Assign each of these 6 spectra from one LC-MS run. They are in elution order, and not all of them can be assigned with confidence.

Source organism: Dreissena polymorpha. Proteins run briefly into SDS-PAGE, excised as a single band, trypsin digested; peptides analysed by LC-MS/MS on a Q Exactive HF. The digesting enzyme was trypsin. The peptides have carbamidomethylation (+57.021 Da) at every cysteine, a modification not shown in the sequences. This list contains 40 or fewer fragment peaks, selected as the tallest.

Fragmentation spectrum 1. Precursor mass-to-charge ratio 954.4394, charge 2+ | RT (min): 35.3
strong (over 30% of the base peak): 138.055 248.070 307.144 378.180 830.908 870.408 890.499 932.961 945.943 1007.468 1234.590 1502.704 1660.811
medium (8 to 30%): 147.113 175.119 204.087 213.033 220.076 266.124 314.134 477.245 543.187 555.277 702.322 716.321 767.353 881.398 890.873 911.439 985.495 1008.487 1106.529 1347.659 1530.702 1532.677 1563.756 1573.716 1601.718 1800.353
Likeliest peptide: unidentified
Neutral mass: 1906.864 Da

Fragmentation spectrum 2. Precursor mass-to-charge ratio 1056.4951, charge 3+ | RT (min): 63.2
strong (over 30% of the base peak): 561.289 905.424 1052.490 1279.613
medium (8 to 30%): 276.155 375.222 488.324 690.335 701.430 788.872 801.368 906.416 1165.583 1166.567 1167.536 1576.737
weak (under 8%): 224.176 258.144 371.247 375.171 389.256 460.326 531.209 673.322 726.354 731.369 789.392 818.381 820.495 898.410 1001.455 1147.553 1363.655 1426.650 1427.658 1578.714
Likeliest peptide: KLFVGGVKDGDTEDDYM[Oxidation]NLFSQEGEVEK picked at isotope +2
Estimated probability: 98%
Molecular formula: C137H209N33O51S; Matched intensity: 82%; Neutral mass: 3166.463 Da (M+2 peak)
Fragment ions:
276.155: y2
375.222: y3
561.289: y5
690.335: y6
818.381: y7
905.424: y8
1052.490: y9
1165.583: y10
1279.613: y11
1426.650: y12
389.256: b3
488.324: b4
701.430: b7
731.369: b14^2
1576.737: b15
788.872: b15^2
258.144: y2-H2O
801.368: y7-NH3
1147.553: y10-H2O
224.176: b2-H2O
371.247: b3-H2O
460.326: a4
375.171: int. M[Oxidation]NL
1427.658: y12+i

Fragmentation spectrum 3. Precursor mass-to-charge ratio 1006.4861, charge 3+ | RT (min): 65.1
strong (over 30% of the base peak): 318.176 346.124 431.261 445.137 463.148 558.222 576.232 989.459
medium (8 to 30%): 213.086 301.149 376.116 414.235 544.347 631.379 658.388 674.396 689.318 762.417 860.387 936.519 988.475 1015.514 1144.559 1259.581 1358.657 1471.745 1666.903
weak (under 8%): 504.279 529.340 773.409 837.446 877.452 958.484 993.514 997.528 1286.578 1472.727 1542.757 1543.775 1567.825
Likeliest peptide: WSKN[Deamidated]ETDNKEIQALVDEGNADELQLR picked at isotope +1
Estimated probability: 40%
Next best: WSKNETDN[Deamidated]KEIQALVDEGNADELQLR picked at isotope +1, 35%; WSKNETDNKEIQ[Deamidated]ALVDEGNADELQLR picked at isotope +1, 10%; WSKNETDNKEIQALVDEGNADELQLR picked at isotope +2, 5%
Either deamidation, or the instrument picked a heavier isotope.
Neutral mass: 3016.436 Da (M+1 peak)
Fragment ions (first sequence):
529.340: y4
658.388: y5
773.409: y6
958.484: y8
1015.514: y9
1144.559: y10
1259.581: y11
1358.657: y12
1471.745: y13
1542.757: y14

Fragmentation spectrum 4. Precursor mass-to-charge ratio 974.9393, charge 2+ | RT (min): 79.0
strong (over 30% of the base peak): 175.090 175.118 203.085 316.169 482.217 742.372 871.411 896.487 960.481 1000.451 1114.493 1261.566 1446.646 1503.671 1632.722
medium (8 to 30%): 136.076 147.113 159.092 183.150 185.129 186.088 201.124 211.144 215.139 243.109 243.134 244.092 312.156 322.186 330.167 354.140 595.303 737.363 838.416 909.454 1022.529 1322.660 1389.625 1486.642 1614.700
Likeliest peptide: MALEGGQFNEEFLCFR picked at isotope +1
Estimated probability: 99%
Molecular formula: C86H126N22O26S2; Matched intensity: 75%; Neutral mass: 1947.864 Da (M+1 peak)
Fragment ions:
175.118: y1
322.186: y2
482.217: y3
595.303: y4
742.372: y5
871.411: y6
1000.451: y7
1114.493: y8
1261.566: y9
1389.625: y10
1446.646: y11
1503.671: y12
1632.722: y13
203.085: b2
316.169: b3
1486.642: y12-NH3
1614.700: y13-H2O
175.090: a2
185.129: int. AL
186.088: int. GQ
215.139: int. LE-CO
243.109: int. GGQ
243.134: int. LE
244.092: int. NE

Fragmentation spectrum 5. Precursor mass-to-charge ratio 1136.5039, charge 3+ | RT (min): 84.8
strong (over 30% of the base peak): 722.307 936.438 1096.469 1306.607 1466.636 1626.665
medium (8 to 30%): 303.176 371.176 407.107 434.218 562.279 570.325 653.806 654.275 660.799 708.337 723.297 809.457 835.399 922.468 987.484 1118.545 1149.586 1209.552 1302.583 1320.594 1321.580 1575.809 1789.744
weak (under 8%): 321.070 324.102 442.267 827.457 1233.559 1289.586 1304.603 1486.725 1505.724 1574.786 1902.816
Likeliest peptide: TLGGIQGSICMDSIALYCCPLCTLCQMQR picked at isotope +1
Estimated probability: 90%
Molecular formula: C139H232N40O45S7; Matched intensity: 82%; Neutral mass: 3406.490 Da (M+1 peak)
Fragment ions:
303.176: y2
434.218: y3
562.279: y4
722.307: y5
835.399: y6
936.438: y7
1096.469: y8
1209.552: y9
1306.607: y10
653.806: y10^2
1466.636: y11
1626.665: y12
1789.744: y13
1902.816: y14
442.267: b5
570.325: b6
827.457: b9
987.484: b10
1233.559: b12
1320.594: b13
1289.586: y10-NH3
809.457: b9-H2O
1302.583: b13-H2O
321.070: int. CC
324.102: int. YC
371.176: int. CPL
407.107: int. CMD

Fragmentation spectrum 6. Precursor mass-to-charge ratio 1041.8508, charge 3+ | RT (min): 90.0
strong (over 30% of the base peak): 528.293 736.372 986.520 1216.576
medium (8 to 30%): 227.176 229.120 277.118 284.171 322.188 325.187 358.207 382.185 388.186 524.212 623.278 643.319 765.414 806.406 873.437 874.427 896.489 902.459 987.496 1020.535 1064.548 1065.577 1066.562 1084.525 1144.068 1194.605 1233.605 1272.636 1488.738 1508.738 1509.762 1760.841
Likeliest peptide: VLSSYWVAEDATYKFFEVIMVDPFHK picked at isotope +2
Estimated probability: 90%
Molecular formula: C150H213N31O40S; Matched intensity: 43%; Neutral mass: 3122.531 Da (M+2 peak)
Fragment ions:
284.171: y2
528.293: y4
643.319: y5
873.437: y7
986.520: y8
1508.738: y12
1144.068: y19^2
736.372: b6
1760.841: b15
382.185: int. PFH
524.212: int. SSYW